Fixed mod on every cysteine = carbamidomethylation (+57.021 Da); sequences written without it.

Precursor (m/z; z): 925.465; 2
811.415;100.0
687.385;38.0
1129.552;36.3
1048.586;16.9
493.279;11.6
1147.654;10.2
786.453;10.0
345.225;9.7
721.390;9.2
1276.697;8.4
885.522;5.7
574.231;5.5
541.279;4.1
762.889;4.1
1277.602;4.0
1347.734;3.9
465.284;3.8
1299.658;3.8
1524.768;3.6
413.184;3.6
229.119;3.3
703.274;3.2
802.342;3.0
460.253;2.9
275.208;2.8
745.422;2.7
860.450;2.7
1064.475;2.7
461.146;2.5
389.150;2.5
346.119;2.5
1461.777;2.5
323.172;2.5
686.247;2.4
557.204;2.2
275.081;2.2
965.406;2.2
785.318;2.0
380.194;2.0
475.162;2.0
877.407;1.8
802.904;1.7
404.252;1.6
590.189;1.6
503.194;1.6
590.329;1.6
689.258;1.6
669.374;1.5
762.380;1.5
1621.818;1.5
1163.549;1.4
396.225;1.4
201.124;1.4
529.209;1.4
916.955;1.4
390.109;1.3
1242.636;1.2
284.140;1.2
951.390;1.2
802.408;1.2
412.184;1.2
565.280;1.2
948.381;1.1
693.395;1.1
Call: LDCNAEVYVVPWEKK
Confidence in the match: 99%
PTMs: only the fixed ones; Calculated mass: 1848.9080 Da; Bond coverage: 12 of 14; Precursor neutral mass: 1848.915 Da; Termini: one end was not made by the enzyme; Order not fixed by the main ion series: L1-D2
Fragment ions: [(201.12, "a2+"), (229.12, "b2+"), (275.08, "internal CN"), (275.21, "y2+"), (284.14, "internal PW"), (346.12, "internal CNA"), (389.15, "b3+"), (390.11, "internal DCN"), (404.25, "y3+"), (413.18, "internal PWE"), (461.15, "internal DCNA"), (475.16, "internal CNAE"), (503.19, "b4+"), (541.28, "internal PWEK"), (557.20, "b5-NH3+"), (574.23, "b5+"), (590.33, "y4+"), (669.37, "y5-H2O+"), (686.25, "b6-NH3+"), (687.39, "y5+"), (703.27, "b6+"), (785.32, "b7-NH3+"), (786.45, "y6+"), (802.34, "b7+"), (802.41, "y13-H2O++"), (802.90, "y13-H2O++ M+1"), (811.42, "y13++"), (885.52, "y7+"), (916.96, "prec-NH3++"), (948.38, "b8-NH3+"), (965.41, "b8+"), (1048.59, "y8+"), (1064.48, "b9+"), (1147.65, "y9+"), (1163.55, "b10+"), (1276.70, "y10+"), (1347.73, "y11+"), (1461.78, "y12+"), (1621.82, "y13+")]

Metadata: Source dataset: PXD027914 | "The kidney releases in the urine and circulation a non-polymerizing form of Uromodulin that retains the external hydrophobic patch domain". Biological source: Homo sapiens. Immunoprecipitation with anti-THP+EHP antibody; urea denaturation, TCEP reduction, chloroacetamide alkylation, PNGase F deglycosylation, trypsin/LysC or chymotrypsin digestion, C18 cleanup; Orbitrap Fusion Lumos (CID or EThcD) or Exploris 480 with FAIMS. Sample details: method: Orbitrap Fusion Lumos, trypsin digest, EThcD. Protein digestion was performed with trypsin. Acquired with HCD fragmentation.